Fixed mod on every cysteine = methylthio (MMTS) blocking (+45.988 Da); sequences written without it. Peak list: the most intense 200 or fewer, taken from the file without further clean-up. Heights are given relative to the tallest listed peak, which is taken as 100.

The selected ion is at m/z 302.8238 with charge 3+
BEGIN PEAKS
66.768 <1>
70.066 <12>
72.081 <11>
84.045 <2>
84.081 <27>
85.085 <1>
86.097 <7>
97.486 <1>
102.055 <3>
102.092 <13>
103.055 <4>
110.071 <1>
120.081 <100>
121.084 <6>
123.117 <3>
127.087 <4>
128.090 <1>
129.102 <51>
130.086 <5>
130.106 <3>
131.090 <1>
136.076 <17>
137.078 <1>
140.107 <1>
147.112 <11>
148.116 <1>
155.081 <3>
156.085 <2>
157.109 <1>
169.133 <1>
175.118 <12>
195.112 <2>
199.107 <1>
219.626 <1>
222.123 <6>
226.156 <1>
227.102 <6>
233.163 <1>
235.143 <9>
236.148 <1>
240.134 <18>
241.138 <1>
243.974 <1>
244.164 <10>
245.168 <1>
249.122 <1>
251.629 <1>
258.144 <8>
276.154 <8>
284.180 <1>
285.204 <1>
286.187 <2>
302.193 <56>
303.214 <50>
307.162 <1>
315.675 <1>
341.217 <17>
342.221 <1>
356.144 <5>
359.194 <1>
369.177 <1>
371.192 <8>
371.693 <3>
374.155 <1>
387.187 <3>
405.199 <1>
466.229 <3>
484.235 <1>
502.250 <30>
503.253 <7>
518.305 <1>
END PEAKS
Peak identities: {"70.07": "P immonium", "84.05": "E-H2O immonium", "84.08": "K-NH3 immonium", "85.09": "K-NH3 immonium isotope", "102.06": "E immonium", "120.08": "F immonium", "121.08": "F immonium isotope", "129.10": "y1-H2O+", "130.09": "y1-NH3+", "130.11": "y1-H2O+ isotope", "131.09": "y1-NH3+ isotope", "147.11": "y1+", "148.12": "y1+ isotope", "199.11": "int(PE-CO)", "226.16": "int(KP)", "227.10": "int(PE)", "249.12": "a2+", "251.63": "y4++", "258.14": "y2-H2O+", "276.15": "y2+", "307.16": "y5-NH3++", "315.68": "y5++", "356.14": "int(PEE)", "371.19": "y6-H2O++", "371.69": "y6-H2O++ isotope", "387.19": "y3-H2O+", "405.20": "y3+", "484.24": "y4-H2O+", "502.25": "y4+", "503.25": "y4+ isotope"}
Peptide: FEKPEEK
P(correct): 0.99
Alternative assignments: none in contention
Mods: none
Calculated mass: 905.4494 Da
Protein's organism: Saccharomyces cerevisiae
Precursor neutral mass: 905.450 Da

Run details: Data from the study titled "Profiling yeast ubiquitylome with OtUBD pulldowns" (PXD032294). The sample material stems from Saccharomyces cerevisiae. The sample: material: whole cell lysate, affinity pulldown eluate; medium: YPD; time: mid-exponential phase. Protein digestion was performed with trypsin. Run on Q Exactive.